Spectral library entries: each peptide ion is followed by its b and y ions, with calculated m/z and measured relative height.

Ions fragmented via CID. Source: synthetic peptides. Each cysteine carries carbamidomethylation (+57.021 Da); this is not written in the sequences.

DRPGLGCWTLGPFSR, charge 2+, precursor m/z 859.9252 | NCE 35
262.151 1 y2
272.135 1 b2
369.188 1 b3
389.216 1 y7(2+)
409.219 1 y3
426.210 1 b4
482.256 1 y8(2+)
506.272 1 y4
522.240 1 b9(2+)
539.294 1 b5
562.271 1 y9(2+)
563.294 3 y5
578.782 1 b10(2+)
596.315 1 b6
607.293 1 b11(2+)
647.324 3 y11(2+)
655.819 1 b12(2+)
676.378 2 y6
724.361 9 y13(2+)
729.353 5 b13(2+)
756.346 2 b7
772.869 6 b14(2+)
777.425 4 y7
802.412 100 y14(2+)
942.425 1 b8
963.505 2 y8
1043.473 2 b9
1123.535 1 y9
1156.557 3 b10
1180.557 3 y10
1213.578 3 b11
1293.641 1 y11
1310.631 1 b12
1350.662 1 y12
1447.715 7 y13
1457.699 1 b13
1544.731 2 b14

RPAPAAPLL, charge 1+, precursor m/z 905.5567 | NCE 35
254.161 11 b2
325.198 14 b3
342.239 40 y3
413.276 11 y4
422.251 4 b4
493.288 38 b5
564.325 39 b6
581.366 36 y6
652.403 39 y7
661.378 5 b7
749.456 42 y8
774.462 100 b8

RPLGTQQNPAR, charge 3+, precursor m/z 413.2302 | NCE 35
172.108 9 y3(2+)
175.119 4 y1
184.126 1 b3(2+)
212.637 1 b4(2+)
229.130 6 y4(2+)
246.156 3 y2
254.161 16 b2
263.161 8 b5(2+)
293.159 15 y5(2+)
327.190 45 b6(2+)
343.209 100 y3
357.188 8 y6(2+)
367.245 7 b3
391.219 67 b7(2+)
407.712 10 y7(2+)
424.267 5 b4
436.223 3 y8(2+)
448.241 71 b8(2+)
457.252 79 y4
492.765 9 y9(2+)
496.767 2 b9(2+)
525.314 14 b5
532.286 4 b10(2+)
541.291 1 y10(2+)
585.310 59 y5
653.373 15 b6
713.369 2 y6
781.432 4 b7
895.474 2 b8

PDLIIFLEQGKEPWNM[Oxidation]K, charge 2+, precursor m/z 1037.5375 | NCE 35
294.148 1 y2
326.171 2 b3
408.191 2 y3
439.255 5 b4
503.245 1 y8(2+)
552.339 4 b5
567.274 1 y9(2+)
594.270 1 y4
688.337 1 y11(2+)
691.323 25 y5
692.380 3 b12(2+)
699.408 7 b6
761.872 1 y12(2+)
812.492 5 b7
818.414 3 y13(2+)
820.366 5 y6
874.956 2 y14(2+)
890.967 1 b15(2+)
931.498 7 y15(2+)
941.534 11 b8
948.461 4 y7
964.485 4 b16(2+)
989.011 1 y16(2+)
1005.482 100 y8
1069.593 7 b9
1126.614 4 b10
1133.541 4 y9
1254.709 9 b11
1262.583 9 y10
1375.667 7 y11
1383.752 36 b12
1480.805 1 b13
1522.736 11 y12
1635.820 4 y13
1666.884 5 b14
1748.904 1 y14
1780.927 3 b15
1861.988 1 y15
1927.962 1 b16
1977.015 1 y16

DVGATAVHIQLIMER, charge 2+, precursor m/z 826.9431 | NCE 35
272.124 3 b3
304.162 3 y2
343.161 5 b4
376.190 3 b8(2+)
435.202 17 y3
444.209 5 b5
515.246 20 b6
520.289 10 y8(2+)
548.286 14 y4
553.304 6 b11(2+)
569.824 13 y9(2+)
605.342 20 y10(2+)
614.314 13 b7
655.866 32 y11(2+)
661.370 20 y5
675.366 2 b13(2+)
691.385 7 y12(2+)
719.895 40 y13(2+)
751.373 27 b8
769.430 67 y14(2+)
789.429 55 y6
864.457 21 b9
902.513 44 y7
992.516 12 b10
1039.572 100 y8
1105.600 16 b11
1138.640 41 y9
1209.677 23 y10
1218.684 15 b12
1310.725 21 y11
1349.725 16 b13
1381.762 4 y12
1438.783 3 y13
1478.767 14 b14
1537.852 1 y14

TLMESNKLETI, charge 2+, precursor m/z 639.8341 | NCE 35
215.139 13 b2
233.150 36 y2
302.189 1 y5(2+)
346.180 5 b3
359.211 1 y6(2+)
362.192 5 y3
402.700 1 b7(2+)
402.727 1 y7(2+)
459.242 5 b8(2+)
467.248 4 y8(2+)
475.222 16 b4
475.276 16 y4
523.763 30 b9(2+)
532.768 30 y9(2+)
562.254 5 b5
574.287 87 b10(2+)
589.310 2 y10(2+)
603.371 5 y5
676.297 4 b6
717.414 7 y6
804.392 32 b7
804.446 32 y7
917.476 26 b8
933.489 22 y8
1046.519 100 b9
1064.529 30 y9
1147.566 15 b10
1177.613 1 y10

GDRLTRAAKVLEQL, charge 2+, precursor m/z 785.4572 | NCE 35
260.160 1 y2
329.157 2 b3
389.203 1 y3
421.236 1 b8(2+)
436.266 1 y8(2+)
442.241 1 b4
485.283 3 b9(2+)
502.287 1 y4
514.317 1 y9(2+)
534.817 4 b10(2+)
543.289 2 b5
591.359 4 b11(2+)
601.356 3 y5
621.382 1 y11(2+)
655.881 39 b12(2+)
699.390 100 b6
699.433 100 y12(2+)
719.910 42 b13(2+)
729.451 26 y6
756.946 5 y13(2+)
770.427 3 b7
800.488 2 y7
841.464 10 b8
871.525 4 y8
969.559 8 b9
1027.626 3 y9
1068.627 1 b10
1128.674 3 y10
1181.711 1 b11
1241.758 6 y11
1310.754 1 b12